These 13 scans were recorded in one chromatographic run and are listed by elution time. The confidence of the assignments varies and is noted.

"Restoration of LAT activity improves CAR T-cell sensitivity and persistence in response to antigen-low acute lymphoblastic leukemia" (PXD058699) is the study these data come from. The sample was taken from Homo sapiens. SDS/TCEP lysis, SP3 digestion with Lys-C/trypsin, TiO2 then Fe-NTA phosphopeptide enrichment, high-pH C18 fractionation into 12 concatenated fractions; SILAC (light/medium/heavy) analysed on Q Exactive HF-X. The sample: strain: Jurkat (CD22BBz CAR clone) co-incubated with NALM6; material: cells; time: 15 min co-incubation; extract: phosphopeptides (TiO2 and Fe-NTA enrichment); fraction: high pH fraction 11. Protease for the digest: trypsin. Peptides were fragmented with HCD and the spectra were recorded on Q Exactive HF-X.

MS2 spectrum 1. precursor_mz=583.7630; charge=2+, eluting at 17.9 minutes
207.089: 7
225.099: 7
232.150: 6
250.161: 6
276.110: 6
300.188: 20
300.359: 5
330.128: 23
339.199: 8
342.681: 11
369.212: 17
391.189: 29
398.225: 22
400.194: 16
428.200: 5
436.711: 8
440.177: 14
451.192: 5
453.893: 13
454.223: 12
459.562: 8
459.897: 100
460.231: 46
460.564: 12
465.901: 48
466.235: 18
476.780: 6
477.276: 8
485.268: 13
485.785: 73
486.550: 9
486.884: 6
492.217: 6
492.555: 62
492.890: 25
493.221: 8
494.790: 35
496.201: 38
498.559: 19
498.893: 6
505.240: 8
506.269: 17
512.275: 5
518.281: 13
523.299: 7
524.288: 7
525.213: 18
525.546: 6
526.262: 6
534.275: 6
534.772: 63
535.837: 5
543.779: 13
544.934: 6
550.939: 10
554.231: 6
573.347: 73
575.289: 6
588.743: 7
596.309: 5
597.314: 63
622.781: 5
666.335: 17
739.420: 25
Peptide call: R(+6.02)S(+79.97)PS(+79.97)PPPTR(+6.02)
Confidence: tentative, 45%
Other contenders: none in contention
Measured neutral mass: 1165.511 Da
Fragment matches:
573.347	y_5
330.128	b_2
739.420	y_7-H3PO4
232.150	b_2-H3PO4
496.201	b_4-H3PO4
534.772	parent-H3PO4++

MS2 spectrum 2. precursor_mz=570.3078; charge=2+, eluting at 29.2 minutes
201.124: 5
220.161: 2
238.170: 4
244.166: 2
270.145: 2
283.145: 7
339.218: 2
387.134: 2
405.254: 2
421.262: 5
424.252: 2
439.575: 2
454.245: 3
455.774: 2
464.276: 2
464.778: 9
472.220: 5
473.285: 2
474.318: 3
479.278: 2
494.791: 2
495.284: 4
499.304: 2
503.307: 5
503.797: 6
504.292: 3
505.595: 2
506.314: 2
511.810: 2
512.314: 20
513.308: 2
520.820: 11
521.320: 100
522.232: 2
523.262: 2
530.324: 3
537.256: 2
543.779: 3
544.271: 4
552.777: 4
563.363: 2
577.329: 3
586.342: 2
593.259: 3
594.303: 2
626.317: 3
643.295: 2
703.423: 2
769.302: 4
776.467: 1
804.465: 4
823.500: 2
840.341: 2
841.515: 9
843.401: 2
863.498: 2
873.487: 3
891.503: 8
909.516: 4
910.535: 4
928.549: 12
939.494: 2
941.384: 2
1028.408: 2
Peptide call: LSSLR(+6.02)AS(+79.97)TSK(+4.03)
Confidence: fairly confident, 90%
Other contenders: none in contention
Modifications: a heavy SILAC label on R5, phosphorylation on S7 and a SILAC label on K10 | Error: +1.6 ppm | Measured neutral mass: 1138.601 Da
Fragment matches:
238.170	y_2
339.218	y_3
939.494	y_8
201.124	b_2
563.363	b_5
220.161	y_2-H2O
479.278	y_5-H3PO4
841.515	y_8-H3PO4
421.262	y_8-H3PO4++
928.549	y_9-H3PO4
464.778	y_9-H3PO4++
270.145	b_3-H2O
703.423	b_7-H3PO4
804.465	b_8-H3PO4
891.503	b_9-H3PO4
521.320	parent-H3PO4++

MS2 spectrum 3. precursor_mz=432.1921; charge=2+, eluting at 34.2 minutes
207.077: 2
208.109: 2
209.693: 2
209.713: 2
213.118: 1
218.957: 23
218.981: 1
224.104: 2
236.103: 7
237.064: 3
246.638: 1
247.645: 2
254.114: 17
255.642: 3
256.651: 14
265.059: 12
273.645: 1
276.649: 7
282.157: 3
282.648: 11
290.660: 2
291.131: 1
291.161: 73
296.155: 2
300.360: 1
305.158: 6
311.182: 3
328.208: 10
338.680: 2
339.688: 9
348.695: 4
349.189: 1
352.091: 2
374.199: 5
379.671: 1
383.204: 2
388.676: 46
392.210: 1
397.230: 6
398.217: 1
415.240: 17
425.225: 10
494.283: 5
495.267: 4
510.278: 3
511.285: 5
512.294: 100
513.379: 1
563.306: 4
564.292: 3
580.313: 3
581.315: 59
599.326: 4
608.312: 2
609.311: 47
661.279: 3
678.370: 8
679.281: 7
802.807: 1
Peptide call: SPS(+79.97)PSFR(+6.02)
Confidence: confident, 99%
Other contenders: none in contention
Modifications: phosphorylation on S3 and a heavy SILAC label on R7 | Error: +1.7 ppm | Measured neutral mass: 862.370 Da
Fragment matches:
328.208	y_2
415.240	y_3
512.294	y_4
256.651	y_4++
388.676	y_6++
352.091	b_3
311.182	y_2-NH3
397.230	y_3-H2O
398.217	y_3-NH3
494.283	y_4-H2O
495.267	y_4-NH3
247.645	y_4-H2O++
581.315	y_5-H3PO4
661.279	y_5-H2O
291.161	y_5-H3PO4++
678.370	y_6-H3PO4
339.688	y_6-H3PO4++
379.671	y_6-H2O++
254.114	b_3-H3PO4
383.204	parent-H3PO4++
237.064	int(PS(+79.97)-CO)
265.059	int(PS(+79.97))

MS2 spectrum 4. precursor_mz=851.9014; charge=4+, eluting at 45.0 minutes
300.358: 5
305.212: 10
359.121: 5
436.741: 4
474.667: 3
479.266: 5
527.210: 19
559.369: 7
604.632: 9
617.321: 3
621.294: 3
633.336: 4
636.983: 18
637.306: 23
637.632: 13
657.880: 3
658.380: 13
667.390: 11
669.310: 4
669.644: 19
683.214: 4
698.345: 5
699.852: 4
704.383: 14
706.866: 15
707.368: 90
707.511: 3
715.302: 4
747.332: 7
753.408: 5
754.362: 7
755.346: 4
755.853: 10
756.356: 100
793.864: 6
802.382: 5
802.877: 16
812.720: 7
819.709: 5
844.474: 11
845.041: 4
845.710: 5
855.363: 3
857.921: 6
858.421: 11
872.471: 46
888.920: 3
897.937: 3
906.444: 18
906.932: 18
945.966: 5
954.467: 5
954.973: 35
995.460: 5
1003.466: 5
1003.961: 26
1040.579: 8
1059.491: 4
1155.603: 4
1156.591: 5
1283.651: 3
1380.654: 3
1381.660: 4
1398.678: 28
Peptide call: ASASR(+6.02)PQPAPADGADPPPAEEPEAR(+6.02)PDGEGS(+79.97)PGK(+4.03)
Confidence: fairly confident, 90%
Other contenders: none in contention
Modifications: a heavy SILAC label on R5, a heavy SILAC label on R25, phosphorylation on S31 and a SILAC label on K34 | Error: +3.1 ppm | Measured neutral mass: 3403.576 Da
Fragment matches:
305.212	y_3
715.302	y_7
637.306	y_18+++
1003.961	y_19++
669.644	y_19+++
845.041	y_25+++
479.266	b_5
704.383	b_7
872.471	b_9
436.741	b_9++
1040.579	b_11
1155.603	b_12
1283.651	b_14
1398.678	b_15
699.852	b_15++
617.321	y_7-H3PO4
857.921	y_17-H3PO4++
906.444	y_18-H3PO4++
954.973	y_19-H3PO4++
995.460	y_19-NH3++
1380.654	b_15-H2O
1381.660	b_15-NH3
844.474	a_9
359.121	int(DGAD)
527.210	int(PADGAD)
621.294	int(PPPAEE)
858.421	y_17-H3PO4++ iso1

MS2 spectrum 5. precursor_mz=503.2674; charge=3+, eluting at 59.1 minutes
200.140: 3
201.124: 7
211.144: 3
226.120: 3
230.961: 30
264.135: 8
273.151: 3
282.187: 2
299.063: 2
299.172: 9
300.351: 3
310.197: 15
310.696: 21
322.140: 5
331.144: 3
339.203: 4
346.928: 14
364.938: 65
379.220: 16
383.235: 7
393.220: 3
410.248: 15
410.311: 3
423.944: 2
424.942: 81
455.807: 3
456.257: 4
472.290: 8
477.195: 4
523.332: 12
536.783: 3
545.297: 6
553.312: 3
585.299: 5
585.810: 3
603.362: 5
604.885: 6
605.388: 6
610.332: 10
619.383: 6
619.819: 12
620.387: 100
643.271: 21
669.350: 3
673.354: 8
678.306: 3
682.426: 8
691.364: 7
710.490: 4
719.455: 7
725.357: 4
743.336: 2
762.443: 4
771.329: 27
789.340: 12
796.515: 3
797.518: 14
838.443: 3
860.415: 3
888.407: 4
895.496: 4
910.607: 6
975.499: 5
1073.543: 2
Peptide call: R(+6.02)FS(+79.97)PSQVPIQTR(+6.02)
Confidence: confident, 99%
Other contenders: none in contention
Modifications: a heavy SILAC label on R1, phosphorylation on S3 and a heavy SILAC label on R12 | Error: +3.8 ppm | Measured neutral mass: 1506.780 Da
Fragment matches:
282.187	y_2
410.248	y_3
523.332	y_4
620.387	y_5
310.696	y_5++
719.455	y_6
310.197	b_2
477.195	b_3
331.144	b_5++
789.340	b_6
888.407	b_7
393.220	y_3-NH3
603.362	y_5-NH3
379.220	b_3-H3PO4
643.271	b_5-H2O
322.140	b_5-H2O++
691.364	b_6-H3PO4
771.329	b_6-H2O
860.415	a_7
211.144	int(PI)
339.203	int(PIQ)

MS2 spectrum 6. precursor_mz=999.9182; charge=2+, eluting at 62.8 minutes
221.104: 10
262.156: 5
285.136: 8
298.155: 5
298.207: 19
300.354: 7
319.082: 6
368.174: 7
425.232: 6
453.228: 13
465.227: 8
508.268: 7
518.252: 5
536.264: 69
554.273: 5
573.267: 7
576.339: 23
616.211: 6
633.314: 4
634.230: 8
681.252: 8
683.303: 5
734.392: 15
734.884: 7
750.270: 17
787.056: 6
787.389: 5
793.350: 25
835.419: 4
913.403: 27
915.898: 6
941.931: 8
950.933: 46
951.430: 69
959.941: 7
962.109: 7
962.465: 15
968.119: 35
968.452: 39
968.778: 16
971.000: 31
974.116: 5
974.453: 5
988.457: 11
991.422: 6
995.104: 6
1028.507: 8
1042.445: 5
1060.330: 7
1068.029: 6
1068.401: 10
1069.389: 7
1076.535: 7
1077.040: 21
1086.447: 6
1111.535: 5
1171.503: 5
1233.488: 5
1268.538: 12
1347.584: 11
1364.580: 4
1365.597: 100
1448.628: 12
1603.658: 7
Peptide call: APFHT(+79.97)PPEEPNEC(+57.02)DFK(+4.03)
Confidence: confident, 99%
Other contenders: none in contention
Modifications: phosphorylation on T5, carbamidomethylation on C13 and a SILAC label on K16 | Error: +2.5 ppm | Measured neutral mass: 1997.822 Da
Fragment matches:
298.207	y_2
573.267	y_4
913.403	y_7
1042.445	y_8
1171.503	y_9
1268.538	y_10
1365.597	y_11
683.303	y_11++
453.228	b_4
634.230	b_5
1086.447	b_9
1347.584	y_11-H2O
1448.628	y_12-H3PO4
793.350	y_13-H3PO4++
298.155	b_3-H2O
536.264	b_5-H3PO4
633.314	b_6-H3PO4
988.457	b_9-H3PO4
1068.401	b_9-H2O
1603.658	b_14-H3PO4
425.232	a_4
950.933	parent-H3PO4++
991.422	parent-NH3++
285.136	int(FH)
319.082	int(HT(+79.97))
951.430	parent-H3PO4++ iso1

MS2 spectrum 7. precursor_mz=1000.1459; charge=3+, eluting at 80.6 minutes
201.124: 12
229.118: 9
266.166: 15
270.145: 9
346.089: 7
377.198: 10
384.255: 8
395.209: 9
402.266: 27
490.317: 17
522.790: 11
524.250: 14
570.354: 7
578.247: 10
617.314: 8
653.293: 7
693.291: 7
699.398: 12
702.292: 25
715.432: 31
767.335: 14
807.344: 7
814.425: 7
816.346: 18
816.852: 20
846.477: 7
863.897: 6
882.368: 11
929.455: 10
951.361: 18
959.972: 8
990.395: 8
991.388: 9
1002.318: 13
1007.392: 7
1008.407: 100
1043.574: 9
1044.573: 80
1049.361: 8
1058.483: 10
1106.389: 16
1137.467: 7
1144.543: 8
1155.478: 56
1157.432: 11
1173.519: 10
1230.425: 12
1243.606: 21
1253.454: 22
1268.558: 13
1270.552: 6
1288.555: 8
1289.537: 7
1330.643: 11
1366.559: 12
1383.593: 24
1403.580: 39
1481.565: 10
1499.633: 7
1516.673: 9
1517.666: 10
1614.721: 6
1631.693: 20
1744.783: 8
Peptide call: K(+4.03)EEPEPETEAVSSS(+79.97)QEIPTMPQPIEK(+4.03)
Confidence: tentative, 50%
Other contenders: K(+4.03)EEPEPETEAVSS(+79.97)SQEIPTMPQPIEK(+4.03), doubtful, 35%
Measured neutral mass: 2997.416 Da
Fragment matches under the best match:
490.317	y_4
715.432	y_6
846.477	y_7
1044.573	y_9
522.790	y_9++
617.314	b_5
1144.543	b_10
1243.606	b_11
1330.643	b_12
1614.721	b_15-H3PO4

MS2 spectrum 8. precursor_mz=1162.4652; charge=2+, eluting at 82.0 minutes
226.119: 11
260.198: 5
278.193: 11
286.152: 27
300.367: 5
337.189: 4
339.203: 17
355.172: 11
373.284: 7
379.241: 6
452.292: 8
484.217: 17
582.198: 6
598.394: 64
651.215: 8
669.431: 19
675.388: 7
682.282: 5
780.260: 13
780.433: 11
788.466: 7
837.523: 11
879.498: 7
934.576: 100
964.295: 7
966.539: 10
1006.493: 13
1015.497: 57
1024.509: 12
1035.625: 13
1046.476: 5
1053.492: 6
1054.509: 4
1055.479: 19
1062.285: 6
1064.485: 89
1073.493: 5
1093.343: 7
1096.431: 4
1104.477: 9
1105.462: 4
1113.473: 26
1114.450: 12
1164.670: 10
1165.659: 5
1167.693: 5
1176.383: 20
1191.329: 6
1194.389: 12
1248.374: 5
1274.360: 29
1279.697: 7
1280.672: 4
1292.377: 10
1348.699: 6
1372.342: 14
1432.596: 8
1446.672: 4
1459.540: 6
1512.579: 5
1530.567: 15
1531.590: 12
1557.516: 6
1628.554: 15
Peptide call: RES(+79.97)ES(+79.97)ES(+79.97)DETPPAAPQLIK
Confidence: confident, 98%
Other contenders: none in contention
Modifications: phosphorylation on S3, phosphorylation on S5 and phosphorylation on S7 | Error: +4.3 ppm | Measured neutral mass: 2322.916 Da
Fragment matches:
260.198	y_2
373.284	y_3
598.394	y_5
669.431	y_6
837.523	y_8
934.576	y_9
1035.625	y_10
1164.670	y_11
1279.697	y_12
286.152	b_2
582.198	b_4
355.172	b_3-H3PO4
484.217	b_4-H3PO4
651.215	b_5-H3PO4
780.260	b_6-H3PO4
1062.285	b_8-H3PO4
1191.329	b_9-H3PO4
1292.377	b_10-H3PO4
1372.342	b_10-H2O
1557.516	b_13-H3PO4
1628.554	b_14-H3PO4
1113.473	parent-H3PO4++
226.119	int(PQ)
337.189	int(PPAA)
339.203	int(PQL)
452.292	int(PQLI)

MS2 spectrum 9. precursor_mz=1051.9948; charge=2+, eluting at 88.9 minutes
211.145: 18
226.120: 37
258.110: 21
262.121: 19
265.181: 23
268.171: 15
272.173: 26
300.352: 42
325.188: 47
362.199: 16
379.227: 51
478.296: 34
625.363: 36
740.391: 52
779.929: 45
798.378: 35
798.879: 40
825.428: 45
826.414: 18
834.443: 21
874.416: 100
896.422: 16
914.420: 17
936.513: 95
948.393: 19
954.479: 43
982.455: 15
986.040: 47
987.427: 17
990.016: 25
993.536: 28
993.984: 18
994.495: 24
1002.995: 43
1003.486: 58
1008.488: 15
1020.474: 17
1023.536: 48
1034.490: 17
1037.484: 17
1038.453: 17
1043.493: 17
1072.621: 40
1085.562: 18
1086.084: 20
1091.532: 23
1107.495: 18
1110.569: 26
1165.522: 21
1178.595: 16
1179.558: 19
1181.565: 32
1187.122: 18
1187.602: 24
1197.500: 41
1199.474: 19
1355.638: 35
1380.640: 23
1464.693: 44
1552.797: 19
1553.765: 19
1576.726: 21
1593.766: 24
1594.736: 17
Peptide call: LGLQEGS(+79.97)NNSSPVDFVNNK(+4.03)
Confidence: leaning, 80%
Other contenders: LGLQEGSNNSS(+79.97)PVDFVNNK(+4.03), doubtful, 10%; LGLQEGSNNS(+79.97)SPVDFVNNK(+4.03), doubtful, 10%
Measured neutral mass: 2101.975 Da
Fragment matches under the best match:
265.181	y_2
379.227	y_3
478.296	y_4
625.363	y_5
740.391	y_6
936.513	y_8
1023.536	y_9
1110.569	y_10
362.199	y_3-NH3
1464.693	y_14-H3PO4
1593.766	y_15-H3PO4
982.455	b_10-H3PO4
1380.640	b_14-H3PO4
1002.995	parent-H3PO4++
1043.493	parent-NH3++

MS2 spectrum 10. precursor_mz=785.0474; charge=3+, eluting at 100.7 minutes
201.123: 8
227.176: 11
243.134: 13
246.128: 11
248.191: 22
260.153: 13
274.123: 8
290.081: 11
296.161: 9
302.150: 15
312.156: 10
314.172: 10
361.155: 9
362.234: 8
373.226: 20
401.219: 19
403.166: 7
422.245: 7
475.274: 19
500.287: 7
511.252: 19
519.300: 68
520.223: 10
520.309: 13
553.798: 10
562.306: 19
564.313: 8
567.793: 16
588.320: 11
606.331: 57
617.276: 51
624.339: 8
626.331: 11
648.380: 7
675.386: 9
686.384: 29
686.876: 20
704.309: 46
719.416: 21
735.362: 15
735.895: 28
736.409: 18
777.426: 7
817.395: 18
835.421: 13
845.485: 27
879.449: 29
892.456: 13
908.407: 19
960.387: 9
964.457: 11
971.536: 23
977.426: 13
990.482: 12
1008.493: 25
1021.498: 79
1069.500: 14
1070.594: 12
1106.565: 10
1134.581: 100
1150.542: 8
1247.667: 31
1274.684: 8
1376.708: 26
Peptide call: IIGVHQEDELLEC(+57.02)LSPATS(+79.97)R(+6.02)
Confidence: leaning, 75%
Other contenders: IIGVHQEDELLEC(+57.02)LSPAT(+79.97)SR(+6.02), doubtful, 20%
Measured neutral mass: 2352.120 Da
Fragment matches under the best match:
520.223	y_4
617.276	y_5
704.309	y_6
817.395	y_7
977.426	y_8
227.176	b_2
648.380	b_6
777.426	b_7
892.456	b_8
1021.498	b_9
511.252	b_9++
1134.581	b_10
567.793	b_10++
1247.667	b_11
624.339	b_11++
1376.708	b_12
422.245	y_4-H3PO4
519.300	y_5-H3PO4
260.153	y_5-H3PO4++
606.331	y_6-H3PO4
719.416	y_7-H3PO4
879.449	y_8-H3PO4
1008.493	y_9-H3PO4
908.407	y_15-H2O++
201.123	int(LS)
243.134	int(EL)
246.128	int(C(+57.02)L-CO)
274.123	int(C(+57.02)L)
290.081	int(EC(+57.02))
361.155	int(C(+57.02)LS)
403.166	int(LEC(+57.02))

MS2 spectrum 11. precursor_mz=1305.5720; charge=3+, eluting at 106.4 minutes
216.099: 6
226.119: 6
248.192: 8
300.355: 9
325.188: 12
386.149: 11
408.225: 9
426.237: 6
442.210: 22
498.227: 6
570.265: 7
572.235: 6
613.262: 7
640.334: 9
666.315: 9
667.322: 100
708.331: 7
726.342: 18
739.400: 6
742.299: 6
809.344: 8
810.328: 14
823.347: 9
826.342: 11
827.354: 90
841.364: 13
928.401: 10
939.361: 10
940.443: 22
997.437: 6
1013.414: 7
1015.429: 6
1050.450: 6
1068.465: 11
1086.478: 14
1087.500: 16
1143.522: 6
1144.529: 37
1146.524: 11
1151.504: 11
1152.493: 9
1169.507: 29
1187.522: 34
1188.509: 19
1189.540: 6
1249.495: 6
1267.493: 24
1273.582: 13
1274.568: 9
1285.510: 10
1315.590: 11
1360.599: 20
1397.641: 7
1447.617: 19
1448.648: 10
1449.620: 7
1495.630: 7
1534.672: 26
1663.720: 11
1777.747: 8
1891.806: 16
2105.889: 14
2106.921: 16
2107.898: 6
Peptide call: VGS(+79.97)QGSDLDSSATPINTVDVNNESSSEGFIC(+57.02)PQC(+57.02)MK(+4.03)
Confidence: tentative, 50%
Other contenders: VGSQGS(+79.97)DLDSSATPINTVDVNNESSSEGFIC(+57.02)PQC(+57.02)MK(+4.03), tentative, 45%
Measured neutral mass: 3913.694 Da
Fragment matches under the best match:
442.210	y_3
570.265	y_4
667.322	y_5
827.354	y_6
940.443	y_7
1087.500	y_8
1144.529	y_9
1273.582	y_10
1360.599	y_11
1447.617	y_12
1534.672	y_13
1663.720	y_14
1777.747	y_15
1891.806	y_16
2105.889	y_18
1315.590	y_23++
939.361	b_9
1285.510	b_13
1495.630	b_15
810.328	y_6-NH3
823.347	y_14-H2O++
226.119	b_3-H3PO4
498.227	b_6-H3PO4
613.262	b_7-H3PO4
726.342	b_8-H3PO4
841.364	b_9-H3PO4
928.401	b_10-H3PO4
1015.429	b_11-H3PO4
1086.478	b_12-H3PO4
1187.522	b_13-H3PO4
1267.493	b_13-H2O
1397.641	b_15-H3PO4
216.099	int(NT)
325.188	int(PIN)
386.149	int(C(+57.02)PQ)
426.237	int(TPIN)
640.334	int(PINTVD)

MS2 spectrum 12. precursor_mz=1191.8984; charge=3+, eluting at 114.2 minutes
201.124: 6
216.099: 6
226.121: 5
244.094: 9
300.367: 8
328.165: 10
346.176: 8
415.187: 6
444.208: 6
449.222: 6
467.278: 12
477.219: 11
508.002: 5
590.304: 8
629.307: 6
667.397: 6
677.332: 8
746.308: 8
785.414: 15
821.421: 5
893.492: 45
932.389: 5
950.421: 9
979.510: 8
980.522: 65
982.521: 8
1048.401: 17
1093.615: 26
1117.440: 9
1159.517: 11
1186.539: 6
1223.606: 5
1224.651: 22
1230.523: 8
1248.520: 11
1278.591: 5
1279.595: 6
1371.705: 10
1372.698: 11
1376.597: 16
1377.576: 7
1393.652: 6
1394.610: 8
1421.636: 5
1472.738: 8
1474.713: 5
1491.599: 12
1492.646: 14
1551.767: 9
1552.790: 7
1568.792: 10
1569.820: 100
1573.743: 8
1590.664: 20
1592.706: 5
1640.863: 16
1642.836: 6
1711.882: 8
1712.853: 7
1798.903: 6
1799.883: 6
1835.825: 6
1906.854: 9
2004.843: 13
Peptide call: GISEDS(+79.97)HLESLQDVGQSAAPTFMISPETVTGTGK(+4.03)
Confidence: tentative, 55%
Other contenders: GIS(+79.97)EDSHLESLQDVGQSAAPTFMISPETVTGTGK(+4.03), tentative, 40%
Measured neutral mass: 3572.673 Da
Fragment matches under the best match:
467.278	y_5
667.397	y_7
893.492	y_9
980.522	y_10
1093.615	y_11
1224.651	y_12
1371.705	y_13
1472.738	y_14
1569.820	y_15
785.414	y_15++
1640.863	y_16
1711.882	y_17
1798.903	y_18
1048.401	b_9
1248.520	b_11
1376.597	b_12
1491.599	b_13
746.308	b_13++
1590.664	b_14
2004.843	b_19
1552.790	y_15-NH3
950.421	b_9-H3PO4
1117.440	b_10-H2O
1230.523	b_11-H2O
1278.591	b_12-H3PO4
1835.825	b_18-H3PO4
1906.854	b_19-H3PO4
201.124	int(IS)
216.099	int(QS)
244.094	int(QD)
328.165	int(PTF-H2O)
346.176	int(PTF)
415.187	int(SPET)
444.208	int(SLQD)
477.219	int(PTFM)
590.304	int(PTFMI)
677.332	int(PTFMIS)
1279.595	b_12-H3PO4 iso1
1372.698	y_13 iso1

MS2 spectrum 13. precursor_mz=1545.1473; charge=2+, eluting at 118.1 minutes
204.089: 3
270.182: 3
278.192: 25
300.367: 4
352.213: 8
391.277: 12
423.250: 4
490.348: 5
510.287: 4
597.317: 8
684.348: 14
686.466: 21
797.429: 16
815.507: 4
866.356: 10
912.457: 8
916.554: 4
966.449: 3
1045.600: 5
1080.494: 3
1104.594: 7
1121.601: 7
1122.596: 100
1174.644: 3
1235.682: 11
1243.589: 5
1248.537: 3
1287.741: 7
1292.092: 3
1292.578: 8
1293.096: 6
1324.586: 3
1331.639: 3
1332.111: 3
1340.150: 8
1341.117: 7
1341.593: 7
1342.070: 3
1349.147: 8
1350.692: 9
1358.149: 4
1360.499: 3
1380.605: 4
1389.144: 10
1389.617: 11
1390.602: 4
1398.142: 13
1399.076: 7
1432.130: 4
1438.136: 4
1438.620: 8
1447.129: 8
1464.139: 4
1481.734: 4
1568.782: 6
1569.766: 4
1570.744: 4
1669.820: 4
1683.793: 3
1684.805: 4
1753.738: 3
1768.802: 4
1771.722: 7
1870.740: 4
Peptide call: GIVAAS(+79.97)GS(+79.97)ETEDEDSMDIPLDLSSSAGSGK(+4.03)
Confidence: tentative, 45%
Other contenders: GIVAAS(+79.97)GSET(+79.97)EDEDSMDIPLDLSSSAGSGK(+4.03), doubtful, 30%; GIVAASGS(+79.97)ET(+79.97)EDEDSMDIPLDLSSSAGSGK(+4.03), doubtful, 15%
Measured neutral mass: 3088.280 Da
Fragment matches under the best match:
352.213	y_4
423.250	y_5
510.287	y_6
597.317	y_7
684.348	y_8
797.429	y_9
912.457	y_10
1122.596	y_12
1235.682	y_13
1350.692	y_14
1481.734	y_15
1568.782	y_16
1683.793	y_17
270.182	b_3
1104.594	y_12-H2O
1684.805	y_17 iso1